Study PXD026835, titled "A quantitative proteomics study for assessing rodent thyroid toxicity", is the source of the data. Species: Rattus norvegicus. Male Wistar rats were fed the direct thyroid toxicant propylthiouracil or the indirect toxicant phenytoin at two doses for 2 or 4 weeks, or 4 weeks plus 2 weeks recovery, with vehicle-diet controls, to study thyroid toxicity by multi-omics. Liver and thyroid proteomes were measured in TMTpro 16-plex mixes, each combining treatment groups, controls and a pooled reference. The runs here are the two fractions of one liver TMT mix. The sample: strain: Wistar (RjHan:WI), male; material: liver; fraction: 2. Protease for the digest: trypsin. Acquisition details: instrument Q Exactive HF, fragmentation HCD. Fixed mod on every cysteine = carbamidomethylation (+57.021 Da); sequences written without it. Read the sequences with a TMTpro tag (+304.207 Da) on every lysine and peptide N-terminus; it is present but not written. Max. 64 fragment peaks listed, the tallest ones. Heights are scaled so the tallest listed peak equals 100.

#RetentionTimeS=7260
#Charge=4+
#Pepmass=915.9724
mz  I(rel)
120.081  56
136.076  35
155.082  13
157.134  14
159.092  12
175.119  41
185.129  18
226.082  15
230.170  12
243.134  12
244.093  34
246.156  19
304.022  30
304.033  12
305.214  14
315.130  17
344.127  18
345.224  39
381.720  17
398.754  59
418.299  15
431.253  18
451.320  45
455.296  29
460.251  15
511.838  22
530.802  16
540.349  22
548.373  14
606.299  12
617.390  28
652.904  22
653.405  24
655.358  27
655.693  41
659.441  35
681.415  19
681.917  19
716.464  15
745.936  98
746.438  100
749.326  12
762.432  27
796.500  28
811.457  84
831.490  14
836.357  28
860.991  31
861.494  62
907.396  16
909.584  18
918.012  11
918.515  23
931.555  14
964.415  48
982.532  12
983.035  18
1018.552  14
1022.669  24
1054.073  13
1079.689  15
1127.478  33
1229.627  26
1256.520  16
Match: VVNVTGGVSFLNSVTPMDYFPGLNLEGYPNR [toss-up]
Labelled peaks: {"120.08": "Imm-F", "175.12": "y1", "136.08": "Imm-Y", "617.39": "b3", "1229.63": "y11", "716.46": "b4", "931.56": "b7", "305.21": "whole tag", "606.30": "y5"}